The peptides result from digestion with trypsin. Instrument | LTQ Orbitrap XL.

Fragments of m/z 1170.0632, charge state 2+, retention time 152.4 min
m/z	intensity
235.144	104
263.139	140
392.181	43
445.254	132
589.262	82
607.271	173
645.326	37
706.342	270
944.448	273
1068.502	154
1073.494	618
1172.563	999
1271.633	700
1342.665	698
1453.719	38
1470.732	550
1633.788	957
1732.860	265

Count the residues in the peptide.
A total of 21 residues.

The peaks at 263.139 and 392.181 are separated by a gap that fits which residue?
Difference 129.042, in line with glutamate (E) (residue mass 129.043).

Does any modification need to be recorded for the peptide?
No, none.

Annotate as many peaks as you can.
445.254 y(4) | 645.326 y(6) | 944.448 y(9) | 1073.494 y(10) | 1172.563 y(11) | 1271.633 y(12) | 1342.665 y(13) | 1470.732 y(14) | 1633.788 y(15) | 1732.860 y(16) | 263.139 b(2) | 392.181 b(3) | 607.271 b(5) | 706.342 b(6) | 1068.502 b(9) | 589.262 b(5)-H2O | 235.144 a(2)

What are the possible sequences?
{"YVESQVYQAVVENNAAEQAAR": "secure, 99%"}

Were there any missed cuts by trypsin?
The peptide contains none.